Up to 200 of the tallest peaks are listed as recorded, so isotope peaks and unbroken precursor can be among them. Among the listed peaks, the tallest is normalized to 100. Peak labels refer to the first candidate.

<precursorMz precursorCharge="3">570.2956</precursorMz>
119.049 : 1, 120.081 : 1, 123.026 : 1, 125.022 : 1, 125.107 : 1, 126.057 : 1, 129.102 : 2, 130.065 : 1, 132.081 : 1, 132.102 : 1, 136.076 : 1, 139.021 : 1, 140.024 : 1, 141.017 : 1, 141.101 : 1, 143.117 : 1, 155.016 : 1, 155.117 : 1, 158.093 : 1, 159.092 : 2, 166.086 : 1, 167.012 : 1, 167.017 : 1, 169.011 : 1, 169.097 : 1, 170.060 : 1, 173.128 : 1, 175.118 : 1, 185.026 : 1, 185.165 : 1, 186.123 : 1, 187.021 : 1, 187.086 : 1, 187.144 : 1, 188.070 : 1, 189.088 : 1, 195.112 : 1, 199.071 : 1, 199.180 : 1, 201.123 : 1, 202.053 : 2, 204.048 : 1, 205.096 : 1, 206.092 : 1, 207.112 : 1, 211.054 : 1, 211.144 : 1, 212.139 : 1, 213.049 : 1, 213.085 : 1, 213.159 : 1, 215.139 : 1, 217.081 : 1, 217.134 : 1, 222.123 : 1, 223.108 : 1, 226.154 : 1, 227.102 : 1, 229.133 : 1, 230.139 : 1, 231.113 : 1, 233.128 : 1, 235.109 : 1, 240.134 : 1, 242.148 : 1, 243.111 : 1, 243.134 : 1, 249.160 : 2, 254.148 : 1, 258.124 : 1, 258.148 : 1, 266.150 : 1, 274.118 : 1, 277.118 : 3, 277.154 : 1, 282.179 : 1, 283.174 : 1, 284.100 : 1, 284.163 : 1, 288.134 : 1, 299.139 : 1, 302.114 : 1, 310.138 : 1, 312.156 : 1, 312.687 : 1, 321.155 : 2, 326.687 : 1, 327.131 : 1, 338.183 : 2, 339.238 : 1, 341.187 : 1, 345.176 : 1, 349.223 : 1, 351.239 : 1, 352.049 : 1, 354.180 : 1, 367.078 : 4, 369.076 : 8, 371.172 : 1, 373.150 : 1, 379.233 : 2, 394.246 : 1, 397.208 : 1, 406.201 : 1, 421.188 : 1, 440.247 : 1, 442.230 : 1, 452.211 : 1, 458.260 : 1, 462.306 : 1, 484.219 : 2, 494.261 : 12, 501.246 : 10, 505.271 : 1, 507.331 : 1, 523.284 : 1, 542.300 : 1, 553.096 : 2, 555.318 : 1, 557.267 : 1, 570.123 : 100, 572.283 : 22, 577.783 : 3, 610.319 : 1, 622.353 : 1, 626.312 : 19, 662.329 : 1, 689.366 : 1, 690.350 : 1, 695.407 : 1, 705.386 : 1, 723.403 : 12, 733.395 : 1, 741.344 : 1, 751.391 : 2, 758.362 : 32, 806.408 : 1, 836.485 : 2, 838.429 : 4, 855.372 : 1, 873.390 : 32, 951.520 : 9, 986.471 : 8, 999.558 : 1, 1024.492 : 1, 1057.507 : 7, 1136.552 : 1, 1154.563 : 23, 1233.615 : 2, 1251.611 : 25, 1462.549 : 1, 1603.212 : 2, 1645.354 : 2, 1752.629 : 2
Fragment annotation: 175.118 = y1, 338.183 = y2, 501.246 = y3, 572.283 = y4, 758.362 = y5, 873.390 = y6, 986.471 = y7, 1057.507 = y8, 1154.563 = y9, 577.783 = y9++, 1251.611 = y10, 626.312 = y10++, 201.123 = b2, 458.260 = b4, 555.318 = b5, 326.687 = b6++, 723.403 = b7, 836.485 = b8, 951.520 = b9, 158.093 = y1-NH3, 321.155 = y2-NH3, 484.219 = y3-NH3, 371.172 = y5-NH3++, 855.372 = y6-H2O, 1136.552 = y9-H2O, 1233.615 = y10-H2O, 312.156 = b3-H2O, 440.247 = b4-H2O, 705.386 = b7-H2O, 173.128 = a2, 695.407 = a7, 141.101 = PA-CO internal, 169.097 = PA internal, 189.088 = SE-CO internal, 195.112 = PP internal, 199.071 = SE-H2O internal, 207.112 = AY-CO internal, 217.081 = SE internal, 226.154 = KP internal, 235.109 = AY internal, 258.124 = WA internal, 266.150 = PPA internal, 274.118 = DW-CO internal, 282.179 = PAI internal, 299.139 = YY-CO internal, 302.114 = DW internal, 327.131 = YY internal, 345.176 = SEK internal, 373.150 = DWA internal, 379.233 = PPAI internal, 394.246 = KPPA internal, 397.208 = PAID internal, 421.188 = WAY internal, 442.230 = SEKP internal, 494.261 = PPAID internal, 136.076 = Y immonium, 159.092 = W immonium
Match: LSEKPPAIDWAYYR, probability 0.99
Modifications: none | Precursor mass error: +1.7 ppm | Share of listed intensity explained: 60% | Backbone bonds with an ion: 11 of 13 | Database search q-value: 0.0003 | Species: Mus musculus | Termini: one end was not made by the enzyme | Order not shown by the fragments: L1-S2, E3-K4

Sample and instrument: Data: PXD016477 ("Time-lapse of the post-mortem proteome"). Sample source (organism): Mus musculus. Recorded for this sample: strain: CBB6F1; material: mandible (dentary); genotype: wild type; treatment: post-mortem at 21 °C; time: 24 h post-mortem. Cleavage enzyme: trypsin. Acquisition was done on Q Exactive.